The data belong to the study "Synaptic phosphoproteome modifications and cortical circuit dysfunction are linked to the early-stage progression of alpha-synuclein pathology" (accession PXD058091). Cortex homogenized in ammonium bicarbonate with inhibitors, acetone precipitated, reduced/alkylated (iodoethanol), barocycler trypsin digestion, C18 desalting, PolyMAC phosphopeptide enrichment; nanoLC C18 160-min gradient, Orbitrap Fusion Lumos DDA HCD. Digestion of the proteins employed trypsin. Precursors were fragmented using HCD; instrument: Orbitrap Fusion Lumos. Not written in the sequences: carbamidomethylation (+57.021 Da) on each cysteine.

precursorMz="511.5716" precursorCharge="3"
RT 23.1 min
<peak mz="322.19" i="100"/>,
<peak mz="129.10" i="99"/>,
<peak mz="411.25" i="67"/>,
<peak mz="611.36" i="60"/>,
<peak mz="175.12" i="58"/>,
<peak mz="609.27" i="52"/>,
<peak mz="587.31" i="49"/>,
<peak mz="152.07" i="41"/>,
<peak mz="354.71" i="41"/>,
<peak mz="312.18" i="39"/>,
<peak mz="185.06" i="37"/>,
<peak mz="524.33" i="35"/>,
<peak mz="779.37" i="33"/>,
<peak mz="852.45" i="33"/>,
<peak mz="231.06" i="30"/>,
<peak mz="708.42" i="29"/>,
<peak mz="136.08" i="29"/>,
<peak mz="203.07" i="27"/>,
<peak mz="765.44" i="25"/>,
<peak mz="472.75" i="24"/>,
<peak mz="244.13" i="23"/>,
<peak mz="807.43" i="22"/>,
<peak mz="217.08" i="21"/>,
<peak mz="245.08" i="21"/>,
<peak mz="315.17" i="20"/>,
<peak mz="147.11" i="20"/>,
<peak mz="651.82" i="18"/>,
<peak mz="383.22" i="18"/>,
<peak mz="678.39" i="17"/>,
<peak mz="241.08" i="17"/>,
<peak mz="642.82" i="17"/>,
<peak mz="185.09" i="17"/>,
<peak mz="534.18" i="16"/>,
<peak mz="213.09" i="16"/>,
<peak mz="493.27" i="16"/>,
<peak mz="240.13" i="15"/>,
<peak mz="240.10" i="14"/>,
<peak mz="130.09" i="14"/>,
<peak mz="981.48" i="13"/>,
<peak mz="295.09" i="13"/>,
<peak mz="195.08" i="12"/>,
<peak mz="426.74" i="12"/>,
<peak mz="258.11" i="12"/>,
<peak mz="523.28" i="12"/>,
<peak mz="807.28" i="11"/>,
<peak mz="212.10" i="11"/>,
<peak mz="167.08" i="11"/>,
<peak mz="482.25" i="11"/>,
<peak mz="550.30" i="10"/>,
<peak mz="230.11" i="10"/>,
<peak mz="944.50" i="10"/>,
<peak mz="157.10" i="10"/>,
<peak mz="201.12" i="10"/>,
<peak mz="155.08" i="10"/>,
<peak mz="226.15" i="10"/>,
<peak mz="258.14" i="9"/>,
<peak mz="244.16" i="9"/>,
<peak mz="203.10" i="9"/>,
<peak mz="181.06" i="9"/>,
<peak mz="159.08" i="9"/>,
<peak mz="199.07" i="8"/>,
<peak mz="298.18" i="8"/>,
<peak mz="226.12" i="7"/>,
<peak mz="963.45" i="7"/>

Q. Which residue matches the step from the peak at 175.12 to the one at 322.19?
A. A difference of 147.07 is observed; it matches phenylalanine (F), residue mass 147.07.

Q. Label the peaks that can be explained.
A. y1 = 175.12; y2 = 322.19; y4 = 550.30; y5 = 678.39; y6 = 807.43; y7 = 944.50; y7++ = 472.75; y8++ = 523.28; y10++ = 587.31; y11++ = 651.82; b2 = 231.06; y11-H2O++ = 642.82; a2 = 203.07; GAT-H2O internal = 212.10; GAT internal = 230.11; EGA-H2O internal = 240.10; EGA internal = 258.11

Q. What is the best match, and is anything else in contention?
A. DDEGATHEKLDFR, near certain

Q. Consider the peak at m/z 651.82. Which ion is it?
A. m/z 651.82 is due to y11++, that is, the last 11 residues (EGATHEKLDFR), charge 2+.

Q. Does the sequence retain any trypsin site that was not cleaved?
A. Yes: after K9 (1 in all).

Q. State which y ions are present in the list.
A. y1, y2, y4, y5, y6, y7, y8, y10 and y11.

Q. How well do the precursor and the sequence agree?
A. The theoretical value, m/z 511.5707, yields a relative error of +1.7 ppm.